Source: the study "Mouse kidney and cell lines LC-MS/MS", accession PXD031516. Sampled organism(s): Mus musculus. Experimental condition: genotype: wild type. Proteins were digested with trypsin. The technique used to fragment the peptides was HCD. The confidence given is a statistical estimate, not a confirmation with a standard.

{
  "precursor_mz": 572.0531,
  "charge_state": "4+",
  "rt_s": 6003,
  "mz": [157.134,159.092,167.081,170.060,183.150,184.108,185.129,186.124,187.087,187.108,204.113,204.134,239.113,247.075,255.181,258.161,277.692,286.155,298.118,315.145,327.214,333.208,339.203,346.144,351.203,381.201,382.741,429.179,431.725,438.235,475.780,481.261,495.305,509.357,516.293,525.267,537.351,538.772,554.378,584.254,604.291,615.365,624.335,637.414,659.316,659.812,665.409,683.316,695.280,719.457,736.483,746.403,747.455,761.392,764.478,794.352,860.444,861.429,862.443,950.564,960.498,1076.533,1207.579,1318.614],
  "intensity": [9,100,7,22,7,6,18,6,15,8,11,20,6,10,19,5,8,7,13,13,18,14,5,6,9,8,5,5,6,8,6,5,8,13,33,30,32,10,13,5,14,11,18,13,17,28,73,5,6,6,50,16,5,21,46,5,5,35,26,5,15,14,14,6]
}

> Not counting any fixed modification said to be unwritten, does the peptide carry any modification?
No.

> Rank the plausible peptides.
GIRPLQVWQMDVTHVSSFGK
Estimated probability: 0.99
Not ruled out: n/a

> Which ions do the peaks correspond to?
159.09 imm(W), 665.41 b6, 736.48 a7, 764.48 b7, 537.35 b5, 525.27 y5, 659.81 y12-NH3 2+, 862.44 y8, 761.39 y7, 204.13 y2, 624.34 y6, 327.21 b3, 659.32 y12-H2O 2+, 604.29 y11 2+, 333.21 b6 2+, 1207.58 y11, 1076.53 y10, 637.41 a6, 315.15 internal WQ, 509.36 a5, 247.08 internal MD, 538.77 y10 2+, 351.20 y3, 495.31 internal RPLQ, 381.20 y7 2+, 438.24 y4, 187.11 y2-NH3, 286.16 internal VW, 186.12 y2-H2O, 346.14 internal MDV, 431.73 y8 2+, 1318.61 y12-NH3, 239.11 internal TH, 475.78 b8 2+, 747.46 b7-NH3, 258.16 internal VW-CO, 481.26 y9 2+, 382.74 b7 2+, 950.56 b8, 339.20 internal PLQ

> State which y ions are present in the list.
y2, y3, y4, y5, y6, y7, y8, y9, y10 and y11.

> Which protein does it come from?
Putative gag-pol protein (gag-pol, A0A346I7J8), residues 815 to 834 (not unique: other genes encoding it, 7).